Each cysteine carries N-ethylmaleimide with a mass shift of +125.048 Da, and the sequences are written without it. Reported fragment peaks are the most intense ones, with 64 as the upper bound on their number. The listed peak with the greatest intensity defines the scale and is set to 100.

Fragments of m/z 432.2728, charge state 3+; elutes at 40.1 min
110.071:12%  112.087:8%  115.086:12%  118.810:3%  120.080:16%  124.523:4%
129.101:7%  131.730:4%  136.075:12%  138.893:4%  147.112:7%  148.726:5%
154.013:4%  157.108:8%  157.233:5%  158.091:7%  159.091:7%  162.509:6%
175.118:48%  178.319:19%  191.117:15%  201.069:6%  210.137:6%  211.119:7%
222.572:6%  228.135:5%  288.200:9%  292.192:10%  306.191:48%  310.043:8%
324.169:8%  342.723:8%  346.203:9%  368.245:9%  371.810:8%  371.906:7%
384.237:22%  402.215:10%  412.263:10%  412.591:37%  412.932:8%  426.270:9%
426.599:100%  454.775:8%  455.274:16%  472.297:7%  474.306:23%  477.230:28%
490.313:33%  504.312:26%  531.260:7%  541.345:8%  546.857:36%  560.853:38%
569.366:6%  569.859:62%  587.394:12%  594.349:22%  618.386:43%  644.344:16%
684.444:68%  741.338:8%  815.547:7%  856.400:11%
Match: RGGLARPLSVLR [near certain]
Chemical formula: C56H103N21O14
Calculated mass: 1293.7993 Da
Error: -2.1 ppm
Matched intensity: 55%
Protein's organism: Rhodotorula toruloides
Neutral mass: 1293.797 Da
Order not fixed by the main ion series: G3-L4
Peak assignments:
110.071:12%[unassigned]  112.087:8%[immonium R-NH3]  115.086:12%[unassigned]  118.810:3%[unassigned]  120.080:16%[unassigned]  124.523:4%[unassigned]
129.101:7%[unassigned]  131.730:4%[unassigned]  136.075:12%[unassigned]  138.893:4%[unassigned]  147.112:7%[unassigned]  148.726:5%[unassigned]
154.013:4%[unassigned]  157.108:8%[y(1)-H2O]  157.233:5%[unassigned]  158.091:7%[y(1)-NH3]  159.091:7%[unassigned]  162.509:6%[unassigned]
175.118:48%[y(1)]  178.319:19%[unassigned]  191.117:15%[unassigned]  201.069:6%[unassigned]  210.137:6%[unassigned]  211.119:7%[unassigned]
222.572:6%[unassigned]  228.135:5%[int. GGL]  288.200:9%[y(2)]  292.192:10%[unassigned]  306.191:48%[b(6)^2]  310.043:8%[unassigned]
324.169:8%[unassigned]  342.723:8%[y(6)^2]  346.203:9%[b(7)-NH3^2]  368.245:9%[unassigned]  371.810:8%[unassigned]  371.906:7%[unassigned]
384.237:22%[b(4)]  402.215:10%[unassigned]  412.263:10%[y(7)-NH3^2]  412.591:37%[unassigned]  412.932:8%[unassigned]  426.270:9%[parent-H2O^3]
426.599:100%[parent-NH3^3]  454.775:8%[b(9)^2]  455.274:16%[b(5)]  472.297:7%[unassigned]  474.306:23%[y(4)]  477.230:28%[unassigned]
490.313:33%[unassigned]  504.312:26%[b(10)^2]  531.260:7%[unassigned]  541.345:8%[y(10)^2]  546.857:36%[unassigned]  560.853:38%[b(11)^2]
569.366:6%[unassigned]  569.859:62%[y(11)^2]  587.394:12%[y(5)]  594.349:22%[b(6)-NH3]  618.386:43%[unassigned]  644.344:16%[unassigned]
684.444:68%[y(6)]  741.338:8%[unassigned]  815.547:7%[unassigned]  856.400:11%[unassigned]

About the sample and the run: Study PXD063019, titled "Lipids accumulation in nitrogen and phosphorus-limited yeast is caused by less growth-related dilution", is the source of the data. Species listed for the study: Yarrowia lipolytica and Rhodotorula toruloides. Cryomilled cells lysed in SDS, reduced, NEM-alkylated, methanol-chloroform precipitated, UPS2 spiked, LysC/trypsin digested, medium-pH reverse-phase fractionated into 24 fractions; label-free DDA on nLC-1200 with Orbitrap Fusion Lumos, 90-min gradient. Conditions of this sample: strain: IFO0880; material: cells; method: label-free data-dependent acquisition, Orbitrap Fusion Lumos. Peptides were generated by digestion with trypsin. Spectra were acquired by HCD fragmentation.